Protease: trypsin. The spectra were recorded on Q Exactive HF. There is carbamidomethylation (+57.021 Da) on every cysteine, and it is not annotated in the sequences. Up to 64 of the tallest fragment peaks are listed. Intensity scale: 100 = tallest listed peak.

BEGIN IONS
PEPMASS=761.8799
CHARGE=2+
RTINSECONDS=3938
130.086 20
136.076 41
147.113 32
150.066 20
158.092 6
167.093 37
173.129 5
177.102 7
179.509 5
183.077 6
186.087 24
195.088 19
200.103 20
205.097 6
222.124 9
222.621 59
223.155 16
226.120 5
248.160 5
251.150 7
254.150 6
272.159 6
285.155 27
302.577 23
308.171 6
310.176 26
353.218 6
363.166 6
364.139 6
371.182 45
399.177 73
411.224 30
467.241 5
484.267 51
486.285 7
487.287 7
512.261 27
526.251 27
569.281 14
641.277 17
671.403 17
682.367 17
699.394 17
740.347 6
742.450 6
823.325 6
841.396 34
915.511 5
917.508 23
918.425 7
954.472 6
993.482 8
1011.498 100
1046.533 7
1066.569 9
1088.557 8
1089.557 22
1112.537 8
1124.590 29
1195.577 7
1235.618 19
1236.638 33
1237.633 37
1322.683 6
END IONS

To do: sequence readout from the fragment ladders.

The precursor, m/z 761.8799 with charge state 2+, has neutral mass 1521.745 Da.

Beginning at water plus a proton (19.018), read the y ions from the C-terminus:
y1 147.113: +128.095 = K
y2 310.176: +163.063 = Y
y3 411.224: +101.048 = T
y4 526.251: +115.027 = D
y5 641.277: +115.026 = D
y6 740.347: +99.070 = V
y7 841.396: +101.049 = T
y8 954.472: +113.076 = L/I
y9 1011.498: +57.026 = G
y10 1124.590: +113.092 = L/I
Remaining mass between the last y ion and MH+: 398.16 = a gap, left open

Reading the b ions from the N-terminus, with a proton (1.007) as the start:
b2 205.097: +204.090 = a gap that fits F + G (order open)
b4 399.177: +194.080 = a gap that fits G + H (order open)
b5 512.261: +113.084 = L/I
b6 569.281: +57.020 = G
b7 682.367: +113.086 = L/I
b 1112.537: +430.170 = a gap, left open
Step from the last b ion to MH+ less water: 392.20 = a gap, left open

Putting the steps together: [204.090 Da][194.080 Da]LGLTVDDTYK. This is not a full sequence. L = Leu or Ile.

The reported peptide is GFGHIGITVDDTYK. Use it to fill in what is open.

GF accounts for the 204.090 gap (calc. 204.090).
GH accounts for the 194.080 gap (calc. 194.080).
Calculated mass 1521.746 Da; observed 1521.745 Da.

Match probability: 99%
Peak labels: 147.113 = y1, 310.176 = y2, 411.224 = y3, 526.251 = y4, 641.277 = y5, 740.347 = y6, 841.396 = y7, 954.472 = y8, 1011.498 = y9, 1124.590 = y10, 205.097 = b2, 399.177 = b4, 512.261 = b5, 569.281 = b6, 682.367 = b7, 1112.537 = b11, 130.086 = y1-NH3, 993.482 = y9-H2O, 1195.577 = b12-H2O, 177.102 = a2, 371.182 = a4, 484.267 = a5, 167.093 = int(GH-CO), 195.088 = int(GH), 223.155 = int(HI-CO), 251.150 = int(HI), 254.150 = int(GIT-H2O), 272.159 = int(GIT), 308.171 = int(GHI), 136.076 = immonium Y